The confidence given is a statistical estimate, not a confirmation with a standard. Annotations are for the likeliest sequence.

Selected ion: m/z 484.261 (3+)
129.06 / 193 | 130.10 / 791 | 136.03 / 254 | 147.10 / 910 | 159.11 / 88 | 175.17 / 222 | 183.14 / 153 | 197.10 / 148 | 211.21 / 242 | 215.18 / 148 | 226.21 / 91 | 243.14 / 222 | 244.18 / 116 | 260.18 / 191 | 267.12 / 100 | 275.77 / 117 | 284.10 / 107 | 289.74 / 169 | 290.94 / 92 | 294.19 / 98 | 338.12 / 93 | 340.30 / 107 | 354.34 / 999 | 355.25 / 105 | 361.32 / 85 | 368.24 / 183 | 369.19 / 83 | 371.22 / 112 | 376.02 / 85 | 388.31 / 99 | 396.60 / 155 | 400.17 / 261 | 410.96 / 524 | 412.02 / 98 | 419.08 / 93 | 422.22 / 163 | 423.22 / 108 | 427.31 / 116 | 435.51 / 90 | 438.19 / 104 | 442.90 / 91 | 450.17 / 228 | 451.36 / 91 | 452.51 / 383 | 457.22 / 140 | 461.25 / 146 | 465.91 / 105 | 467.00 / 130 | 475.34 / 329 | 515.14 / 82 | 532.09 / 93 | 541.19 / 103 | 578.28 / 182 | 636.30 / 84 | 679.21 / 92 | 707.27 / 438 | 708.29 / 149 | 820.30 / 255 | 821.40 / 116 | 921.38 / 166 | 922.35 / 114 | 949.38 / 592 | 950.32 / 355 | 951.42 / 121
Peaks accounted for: none made
Proposed peptide: unassigned
Measured neutral mass: 1449.761 Da

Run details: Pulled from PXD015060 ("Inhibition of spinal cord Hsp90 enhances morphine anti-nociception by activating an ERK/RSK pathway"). The sample originates from Mus musculus. Sample details: material: spinal cord lysate; extract: SDS-PAGE gel slice, in-gel trypsin digest. The spectra were recorded on Orbitrap Fusion Lumos. Fragment tolerance: 0.5 m/z.